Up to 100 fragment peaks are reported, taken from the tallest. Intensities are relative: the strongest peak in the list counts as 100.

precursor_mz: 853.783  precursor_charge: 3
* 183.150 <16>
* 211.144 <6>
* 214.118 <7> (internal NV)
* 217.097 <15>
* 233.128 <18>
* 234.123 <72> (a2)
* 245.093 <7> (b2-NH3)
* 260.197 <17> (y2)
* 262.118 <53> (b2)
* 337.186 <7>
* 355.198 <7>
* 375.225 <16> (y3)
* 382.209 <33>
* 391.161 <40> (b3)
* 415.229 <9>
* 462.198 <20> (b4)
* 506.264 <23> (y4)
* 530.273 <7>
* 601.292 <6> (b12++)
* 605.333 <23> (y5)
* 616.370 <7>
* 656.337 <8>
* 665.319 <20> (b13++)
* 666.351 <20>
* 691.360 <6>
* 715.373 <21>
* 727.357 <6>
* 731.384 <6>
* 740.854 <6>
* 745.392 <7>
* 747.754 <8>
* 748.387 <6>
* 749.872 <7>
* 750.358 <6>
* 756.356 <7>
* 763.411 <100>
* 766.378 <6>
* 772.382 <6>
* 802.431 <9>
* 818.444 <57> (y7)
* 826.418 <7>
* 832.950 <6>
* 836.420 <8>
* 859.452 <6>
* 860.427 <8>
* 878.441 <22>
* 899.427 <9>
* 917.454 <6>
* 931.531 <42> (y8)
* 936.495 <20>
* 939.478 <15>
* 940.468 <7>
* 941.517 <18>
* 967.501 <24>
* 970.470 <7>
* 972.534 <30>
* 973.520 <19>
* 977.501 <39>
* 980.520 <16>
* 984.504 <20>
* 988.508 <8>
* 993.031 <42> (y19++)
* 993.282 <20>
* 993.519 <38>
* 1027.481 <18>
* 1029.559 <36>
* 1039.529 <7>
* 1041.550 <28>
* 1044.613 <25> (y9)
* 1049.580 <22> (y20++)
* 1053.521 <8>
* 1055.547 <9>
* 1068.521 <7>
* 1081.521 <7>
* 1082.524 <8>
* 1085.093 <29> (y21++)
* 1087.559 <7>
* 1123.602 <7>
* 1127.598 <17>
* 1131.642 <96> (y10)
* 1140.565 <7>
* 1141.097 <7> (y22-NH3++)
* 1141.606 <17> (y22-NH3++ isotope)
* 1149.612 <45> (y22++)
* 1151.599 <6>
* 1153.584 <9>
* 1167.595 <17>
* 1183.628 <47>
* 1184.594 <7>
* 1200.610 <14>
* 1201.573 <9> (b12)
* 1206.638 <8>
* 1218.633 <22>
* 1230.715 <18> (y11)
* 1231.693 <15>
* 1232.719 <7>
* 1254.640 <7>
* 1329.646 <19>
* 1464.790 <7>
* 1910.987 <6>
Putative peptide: NFEALNARGGGNQVSLLNVVMDLK
Confidence: 99%
Other contenders: nothing close
Molecular formula: C110H183N33O35S; Calculated mass: 2558.3275 Da; Cleavages seen: 14 of 23; Protein match: Chromodomain-helicase-DNA-binding protein 4 (CHD4, Q14839); Position in protein: 993-1016; Organism: Homo sapiens; Observed mass: 2558.327 Da

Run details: Sample organism: Homo sapiens. Experimental condition: strain: U2OS; treatment: hydroxyurea; time: 24 h; extract: His10-SUMO-2 conjugate purification (denaturing). Digestion enzyme: trypsin. Which fragmentation method? HCD.